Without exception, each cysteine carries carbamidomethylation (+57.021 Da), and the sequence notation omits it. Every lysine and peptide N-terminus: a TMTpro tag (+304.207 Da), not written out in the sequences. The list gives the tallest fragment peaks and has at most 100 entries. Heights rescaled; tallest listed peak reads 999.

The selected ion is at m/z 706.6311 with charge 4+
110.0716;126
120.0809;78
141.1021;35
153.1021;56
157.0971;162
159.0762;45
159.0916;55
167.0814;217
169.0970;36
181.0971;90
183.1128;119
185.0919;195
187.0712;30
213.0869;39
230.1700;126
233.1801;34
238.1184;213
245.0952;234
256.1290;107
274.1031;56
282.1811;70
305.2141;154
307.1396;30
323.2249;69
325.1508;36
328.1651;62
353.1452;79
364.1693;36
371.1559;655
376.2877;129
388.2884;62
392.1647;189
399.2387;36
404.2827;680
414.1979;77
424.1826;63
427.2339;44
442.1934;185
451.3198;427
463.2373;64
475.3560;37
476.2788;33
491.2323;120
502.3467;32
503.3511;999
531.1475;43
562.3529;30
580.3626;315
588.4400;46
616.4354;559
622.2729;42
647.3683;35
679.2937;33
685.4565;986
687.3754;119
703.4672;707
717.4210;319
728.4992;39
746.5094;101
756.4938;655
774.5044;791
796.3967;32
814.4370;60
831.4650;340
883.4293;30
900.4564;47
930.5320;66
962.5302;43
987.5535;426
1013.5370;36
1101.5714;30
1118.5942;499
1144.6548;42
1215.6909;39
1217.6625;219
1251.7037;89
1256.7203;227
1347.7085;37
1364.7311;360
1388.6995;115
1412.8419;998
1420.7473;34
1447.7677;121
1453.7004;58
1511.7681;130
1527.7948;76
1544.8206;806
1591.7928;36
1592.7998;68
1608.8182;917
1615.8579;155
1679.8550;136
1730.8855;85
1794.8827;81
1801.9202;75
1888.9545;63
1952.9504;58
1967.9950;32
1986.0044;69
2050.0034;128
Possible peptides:
1. VVISAPSADAPM[Oxidation]FVMGVNHEK (0.99)
Calculated monoisotopic mass: 2822.4956 Da
Error: -0.1 ppm
Share of listed intensity explained: 82%
Bond coverage: 19 of 20
Annotation: 451.3198 (y1+), 580.3626 (y2+), 717.4210 (y3+), 831.4650 (y4+), 930.5320 (y5+), 987.5535 (y6+), 1118.5942 (y7+), 1217.6625 (y8+), 1364.7311 (y9+), 1511.7681 (y10+), 1608.8182 (y11+), 1679.8550 (y12+), 1794.8827 (y13+), 1952.9504 (y15+), 2050.0034 (y16+), 404.2827 (b1+), 503.3511 (b2+), 616.4354 (b3+), 703.4672 (b4+), 774.5044 (b5+), 1144.6548 (b9+), 1215.6909 (b10+), 562.3529 (y2-H2O+), 814.4370 (y4-NH3+), 1101.5714 (y7-NH3+), 1347.7085 (y9-NH3+), 1447.7677 (y10-CH4SO+), 1544.8206 (y11-CH4SO+), 1591.7928 (y11-NH3+), 796.3967 (y11-NH3++), 1615.8579 (y12-CH4SO+), 1730.8855 (y13-CH4SO+), 1801.9202 (y14-CH4SO+), 1888.9545 (y15-CH4SO+), 1986.0044 (y16-CH4SO+), 685.4565 (b4-H2O+), 756.4938 (b5-H2O+), 376.2877 (a1+), 475.3560 (a2+), 588.4400 (a3+), 746.5094 (a5+), 141.1021 (AP-CO internal), 157.0971 (GV internal), 159.0762 (SA internal), 167.0814 (PS-H2O internal), 169.0970 (AP internal), 185.0919 (PS internal), 187.0712 (AD internal), 238.1184 (SAP-H2O internal), 245.0952 (PM[Oxidation] internal), 256.1290 (SAP internal), 274.1031 (SAD internal), 371.1559 (PSAD internal), 392.1647 (PM[Oxidation]F internal), 442.1934 (PSADA internal), 491.2323 (PM[Oxidation]FV internal), 622.2729 (PM[Oxidation]FVM internal), 679.2937 (PM[Oxidation]FVMG internal), 110.0716 (imm. H), 120.0809 (imm. F), 305.2141 (intact tag), 1592.7998 (y11-NH3+ M+1)

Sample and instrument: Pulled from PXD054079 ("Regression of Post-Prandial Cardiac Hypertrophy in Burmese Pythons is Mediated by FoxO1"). Organism(s): Python bivittatus. Sample details: material: heart ventricle tissue; mixed: pooled feeding timepoints (TMT multiplex). Proteins were subjected to digestion with trypsin. Spectra from Q Exactive HF-X. Where isotope peaks gave a fragment's charge, it was converted to its singly charged m/z.